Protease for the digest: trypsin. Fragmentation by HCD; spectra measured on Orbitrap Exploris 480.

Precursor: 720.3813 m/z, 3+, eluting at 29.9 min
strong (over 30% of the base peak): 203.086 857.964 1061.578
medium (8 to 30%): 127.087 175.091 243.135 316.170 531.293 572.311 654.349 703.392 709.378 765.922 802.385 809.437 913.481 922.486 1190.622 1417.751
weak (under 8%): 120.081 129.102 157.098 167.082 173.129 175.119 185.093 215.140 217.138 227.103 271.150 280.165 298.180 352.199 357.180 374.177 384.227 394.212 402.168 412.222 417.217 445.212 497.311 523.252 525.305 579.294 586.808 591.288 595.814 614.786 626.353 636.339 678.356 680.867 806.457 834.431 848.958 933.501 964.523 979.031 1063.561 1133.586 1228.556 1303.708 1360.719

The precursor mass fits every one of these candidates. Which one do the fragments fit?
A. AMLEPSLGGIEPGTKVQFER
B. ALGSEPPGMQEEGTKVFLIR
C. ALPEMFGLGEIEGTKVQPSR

Best fit: A
A count of matched b and y ions gives 22 for A, 1 for B and 2 for C.

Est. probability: 99%
Identified fragments:
120.081,immonium F
157.098,internal-PS-CO
167.082,internal-PS-H2O
175.091,a2
175.119,y1
185.093,internal-PS
203.086,b2
215.140,internal-LE-CO
227.103,internal-EP
243.135,internal-LE
316.170,b3
357.180,internal-GGIE
374.177,internal-MLE
384.227,internal-PGTK
412.222,internal-PSLGG
417.217,a4
445.212,b4
525.305,internal-PSLGGI
531.293,y9++
579.294,y4
586.808,y10-H2O++
595.814,y10++
678.356,y5
680.867,y12++
709.378,y13++
765.922,y14++
806.457,y6
809.437,y15++
848.958,y16-H2O++
857.964,y16++
913.481,y17-H2O++
922.486,y17++
964.523,y8
979.031,y18++
1061.578,y9
1190.622,y10
1303.708,y11
1360.719,y12
1417.751,y13